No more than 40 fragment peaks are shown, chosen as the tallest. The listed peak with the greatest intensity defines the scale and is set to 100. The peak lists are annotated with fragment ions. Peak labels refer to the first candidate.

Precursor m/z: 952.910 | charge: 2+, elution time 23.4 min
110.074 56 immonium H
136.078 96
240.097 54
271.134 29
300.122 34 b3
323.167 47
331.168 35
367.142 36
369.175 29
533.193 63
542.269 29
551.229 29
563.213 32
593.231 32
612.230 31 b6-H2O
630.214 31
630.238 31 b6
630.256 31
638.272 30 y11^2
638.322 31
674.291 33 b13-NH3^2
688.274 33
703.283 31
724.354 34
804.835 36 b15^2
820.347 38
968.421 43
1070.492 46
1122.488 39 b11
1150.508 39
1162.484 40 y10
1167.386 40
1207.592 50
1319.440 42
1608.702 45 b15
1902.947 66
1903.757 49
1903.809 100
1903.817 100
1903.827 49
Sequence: PSDSQDLGQHGLEEDFM (0.90)
PTMs: none
Molecular formula: C79H117N21O32S
Explained intensity: 22%
Bond coverage: 5 of 16
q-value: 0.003
Protein match: Serglycin (SRGN, P10124)
Protein positions: 141-157

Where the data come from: The specimen is from Homo sapiens. Sample conditions: run type: fraction series; strain: IHW09023; material: HLA-homozygous B lymphoblastoid cells; medium: RPMI with 15% fetal bovine serum and sodium pyruvate; extract: HLA-DQ-bound peptides (SPVL3 antibody affinity eluate); fraction: RP-HPLC fraction 22. Protease: none. The spectra were recorded on TripleTOF 5600.